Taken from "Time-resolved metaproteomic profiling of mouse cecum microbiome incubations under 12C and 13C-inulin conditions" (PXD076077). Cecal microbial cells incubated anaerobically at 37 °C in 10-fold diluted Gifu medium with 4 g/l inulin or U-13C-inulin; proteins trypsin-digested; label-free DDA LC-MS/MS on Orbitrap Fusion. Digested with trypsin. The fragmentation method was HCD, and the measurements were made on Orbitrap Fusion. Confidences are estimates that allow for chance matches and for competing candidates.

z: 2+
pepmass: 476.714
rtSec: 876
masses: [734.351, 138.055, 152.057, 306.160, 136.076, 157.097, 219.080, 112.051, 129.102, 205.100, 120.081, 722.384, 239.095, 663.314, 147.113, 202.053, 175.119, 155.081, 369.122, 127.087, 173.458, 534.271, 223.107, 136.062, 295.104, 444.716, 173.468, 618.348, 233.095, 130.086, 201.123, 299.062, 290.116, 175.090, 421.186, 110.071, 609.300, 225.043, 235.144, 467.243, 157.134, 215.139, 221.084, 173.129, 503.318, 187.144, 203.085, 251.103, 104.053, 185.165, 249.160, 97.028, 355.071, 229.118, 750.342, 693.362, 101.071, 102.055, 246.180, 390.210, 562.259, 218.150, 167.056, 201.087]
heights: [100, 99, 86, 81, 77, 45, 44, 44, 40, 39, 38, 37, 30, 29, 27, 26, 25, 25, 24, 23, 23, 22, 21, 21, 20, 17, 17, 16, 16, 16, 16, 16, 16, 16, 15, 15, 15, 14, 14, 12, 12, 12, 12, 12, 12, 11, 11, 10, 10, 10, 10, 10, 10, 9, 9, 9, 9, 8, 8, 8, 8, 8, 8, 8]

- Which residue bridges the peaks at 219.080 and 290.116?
  The residue matching the gap of 71.036 is alanine (A), residue mass 71.037.

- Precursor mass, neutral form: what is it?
  951.413 Da, where the mass equals 2 times (m/z − 1.00728).

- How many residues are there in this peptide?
  Peptide length = 8 residues.

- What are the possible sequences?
  AM(ox)AEIDMR
Confidence in the match: 99%

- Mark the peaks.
  - imm. E, 102.055
- imm. M, 104.053
- b(2)-CH4SO, 155.081
- y(1), 175.119
- b(2), 219.080
- b(3), 290.116
- y(2), 306.160
- y(3), 421.186
- precursor-CH4SO++, 444.716
- y(4), 534.271
- y(5), 663.314
- y(6), 734.351

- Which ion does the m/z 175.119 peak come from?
  The peak at m/z 175.119 is assigned to y(1), which represents the last residue (R), charge 1+.

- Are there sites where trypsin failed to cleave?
  No missed cleavages.

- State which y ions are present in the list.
  y1, y2, y3, y4, y5 and y6.